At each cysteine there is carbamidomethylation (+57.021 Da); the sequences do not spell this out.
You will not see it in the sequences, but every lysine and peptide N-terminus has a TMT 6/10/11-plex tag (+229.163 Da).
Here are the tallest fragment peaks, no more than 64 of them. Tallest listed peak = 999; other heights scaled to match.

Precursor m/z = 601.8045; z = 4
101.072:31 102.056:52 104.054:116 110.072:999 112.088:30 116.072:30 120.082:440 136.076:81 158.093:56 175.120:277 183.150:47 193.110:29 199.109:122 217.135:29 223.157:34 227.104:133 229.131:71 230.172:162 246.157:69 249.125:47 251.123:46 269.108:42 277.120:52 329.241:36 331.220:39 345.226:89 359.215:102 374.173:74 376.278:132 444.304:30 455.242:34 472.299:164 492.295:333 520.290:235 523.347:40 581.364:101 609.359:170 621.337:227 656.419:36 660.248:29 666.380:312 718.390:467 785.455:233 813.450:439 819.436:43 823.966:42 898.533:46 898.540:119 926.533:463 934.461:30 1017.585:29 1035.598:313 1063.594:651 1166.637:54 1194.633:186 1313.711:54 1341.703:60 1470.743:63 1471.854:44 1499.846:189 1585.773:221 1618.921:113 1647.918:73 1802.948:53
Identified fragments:
175.120 → y1
246.157 → y2
345.226 → y3
492.295 → y4
621.337 → y5
718.390 → y6
819.436 → y7
934.461 → y8
359.215 → b1
472.299 → b2
609.359 → b3
666.380 → b4
813.450 → b5
926.533 → b6
1063.594 → b7
1194.633 → b8
1341.703 → b9
1470.743 → b10
1585.773 → b11
158.093 → y1-NH3
229.131 → y2-NH3
331.220 → a1
444.304 → a2
581.364 → a3
785.455 → a5
898.540 → a6
1035.598 → a7
1166.637 → a8
1313.711 → a9
199.109 → int. TP
227.104 → int. PE
249.125 → int. FE-CO
269.108 → int. HM
277.120 → int. FE
374.173 → int. PEF
455.242 → int. LHGF
102.056 → imm. E
104.054 → imm. M
110.072 → imm. H
112.088 → imm. R-NH3
120.082 → imm. F
230.172 → cleaved tag
Candidates:
#1 ELHGFIHMFEDTPEFVAR [0.99]
PTMs: only the fixed ones
Chemical formula: C108[13C]4H163N26[15N]O30S
Precursor mass error: +0.2 ppm
Matched intensity: 84%
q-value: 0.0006
Precursor neutral mass: 2403.189 Da

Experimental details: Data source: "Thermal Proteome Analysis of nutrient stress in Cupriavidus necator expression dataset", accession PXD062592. Material from Cupriavidus necator H16 was analysed. Experimental condition: strain: H16; material: cells. Proteins were cut into peptides with trypsin. Instrument used: Q Exactive. The peak lists were processed by MaxQuant, which moves fragments of known charge to their 1+ m/z.